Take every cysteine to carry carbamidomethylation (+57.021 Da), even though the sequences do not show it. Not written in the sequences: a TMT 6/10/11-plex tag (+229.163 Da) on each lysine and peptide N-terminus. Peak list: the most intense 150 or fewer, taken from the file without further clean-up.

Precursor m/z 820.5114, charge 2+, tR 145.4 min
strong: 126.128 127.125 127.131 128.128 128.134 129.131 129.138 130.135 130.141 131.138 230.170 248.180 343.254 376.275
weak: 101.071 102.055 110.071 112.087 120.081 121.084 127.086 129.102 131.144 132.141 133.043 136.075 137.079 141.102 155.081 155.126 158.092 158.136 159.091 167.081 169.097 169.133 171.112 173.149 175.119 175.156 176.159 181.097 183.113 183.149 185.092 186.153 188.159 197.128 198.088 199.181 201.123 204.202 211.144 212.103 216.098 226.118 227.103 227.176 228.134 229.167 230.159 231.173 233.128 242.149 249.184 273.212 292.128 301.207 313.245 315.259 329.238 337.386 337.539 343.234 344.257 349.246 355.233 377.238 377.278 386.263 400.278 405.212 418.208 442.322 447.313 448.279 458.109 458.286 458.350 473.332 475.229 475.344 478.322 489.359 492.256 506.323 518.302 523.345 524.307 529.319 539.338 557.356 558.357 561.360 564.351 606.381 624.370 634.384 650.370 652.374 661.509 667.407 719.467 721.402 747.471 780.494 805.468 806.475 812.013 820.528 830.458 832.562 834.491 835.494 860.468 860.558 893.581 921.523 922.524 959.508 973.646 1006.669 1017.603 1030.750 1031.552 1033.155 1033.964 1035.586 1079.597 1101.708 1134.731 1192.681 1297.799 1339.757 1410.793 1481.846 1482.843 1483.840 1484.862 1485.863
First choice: LYQLLIQYK, 0.99
Elemental formula: C74[13C]8H132N14[15N]2O18
Calculated monoisotopic mass: 1639.0115 Da
Intensity explained: 67%
Cleavages seen: 8 of 8
Protein's organism: Mus musculus
Annotation: 128.13: reporter ion; 127.13: reporter ion; 129.14: reporter ion; 130.14: reporter ion; 128.13: reporter ion; 129.13: reporter ion; 126.13: reporter ion; 127.13: reporter ion; 130.14: reporter ion; 376.28: y1; 131.14: reporter ion; 343.25: b1; 820.53: p++; 634.38: b3; 747.47: b4; 860.56: b5; 315.26: a1; 136.08: imm Y; 539.34: y2; 667.41: y3; 506.32: b2; 780.49: y4; 973.65: b6; 893.58: y5; 101.07: imm Q; 1101.71: b7; 606.38: a3; 1297.80: y8; 1006.67: y6; 478.32: a2; 650.37: y3-NH3; 377.28: y1 isotope; 832.56: a5; 812.01: p-NH3++; 1134.73: y7; 344.26: b1 isotope; 132.14: reporter ion isotope; 131.14: reporter ion; 518.30: int YQLL; 137.08: imm Y isotope

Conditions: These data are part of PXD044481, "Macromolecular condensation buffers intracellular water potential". Taxonomy: Mus musculus. Primary mouse lung fibroblasts were adapted for two weeks to different temperatures and medium osmolarities to study proteome and phosphoproteome adaptation to changes in water potential. Ten samples (five conditions in duplicate) were TMT-labelled, pooled and fractionated. Recorded for this sample: material: primary lung fibroblasts; tmt channels: control, hypoosmotic, hyperosmotic, low temperature, high temperature (duplicates) mixed in one run. Cleavage enzyme: trypsin. Instrument and fragmentation method: Q Exactive, HCD.